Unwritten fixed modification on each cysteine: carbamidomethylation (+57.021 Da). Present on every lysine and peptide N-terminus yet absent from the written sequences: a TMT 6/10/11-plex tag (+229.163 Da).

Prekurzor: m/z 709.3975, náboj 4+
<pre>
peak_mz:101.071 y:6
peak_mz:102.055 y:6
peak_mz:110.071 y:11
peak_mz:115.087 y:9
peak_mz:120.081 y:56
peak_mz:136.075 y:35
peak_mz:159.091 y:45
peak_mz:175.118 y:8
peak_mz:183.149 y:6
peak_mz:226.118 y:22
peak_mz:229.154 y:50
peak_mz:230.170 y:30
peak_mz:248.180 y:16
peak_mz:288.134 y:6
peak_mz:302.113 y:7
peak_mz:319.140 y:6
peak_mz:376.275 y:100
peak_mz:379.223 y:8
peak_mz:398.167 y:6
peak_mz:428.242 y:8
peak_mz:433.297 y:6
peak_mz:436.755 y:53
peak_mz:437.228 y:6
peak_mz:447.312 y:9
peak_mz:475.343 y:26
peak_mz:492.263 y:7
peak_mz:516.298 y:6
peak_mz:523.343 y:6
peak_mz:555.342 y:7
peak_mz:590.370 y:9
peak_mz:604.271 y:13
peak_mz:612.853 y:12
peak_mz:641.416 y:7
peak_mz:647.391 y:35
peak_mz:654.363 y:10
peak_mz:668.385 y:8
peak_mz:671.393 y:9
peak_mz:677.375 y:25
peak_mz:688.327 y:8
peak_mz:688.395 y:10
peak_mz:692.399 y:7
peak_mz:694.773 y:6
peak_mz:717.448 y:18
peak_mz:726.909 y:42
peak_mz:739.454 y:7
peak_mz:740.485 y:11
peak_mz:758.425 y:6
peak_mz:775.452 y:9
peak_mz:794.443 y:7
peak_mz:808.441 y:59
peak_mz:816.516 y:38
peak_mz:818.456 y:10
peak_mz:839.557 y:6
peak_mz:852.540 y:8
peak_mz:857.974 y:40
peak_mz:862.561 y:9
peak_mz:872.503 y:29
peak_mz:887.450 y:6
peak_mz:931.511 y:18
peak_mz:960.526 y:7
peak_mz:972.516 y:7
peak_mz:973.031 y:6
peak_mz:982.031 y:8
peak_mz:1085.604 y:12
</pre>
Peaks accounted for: imm Q 101.071, imm E 102.055, imm F 120.081, imm Y 136.075, internal-PQ 226.118, tag ion 230.170, y1 376.275, y5-H2O 2+ 379.223, internal-PQGD 398.167, y6-NH3 2+ 428.242, y6 2+ 436.755, y2 475.343, b2 492.263, b5 2+ 555.342, y3 590.370, b6 2+ 612.853, y4 647.391, b7 2+ 677.375, b8 2+ 726.909, y5-NH3 758.425, y5 775.452, b9 2+ 808.441, b10 2+ 857.974, y6 872.503, b11 2+ 931.511, b12-H2O 2+ 973.031, b12 2+ 982.031
Candidates:
  FDLFKDEVYVFTPQGDVK [99%]
Modified residues: only the fixed ones
Monoisotopic mass: 2833.5511 Da
Precursor error: +3.5 ppm
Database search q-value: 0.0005
Protein: Bifunctional (P)ppGpp synthetase/guanosine-3',5'-bis(Diphosphate) 3'-pyrophosphohydrolase (DQK91_13340, A0A6P1ZEZ1)
Taxon: Oceanidesulfovibrio marinus

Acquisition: The sample is from Oceanidesulfovibrio marinus. Cleaved with trypsin. How were the spectra acquired? On Q Exactive Plus, using HCD.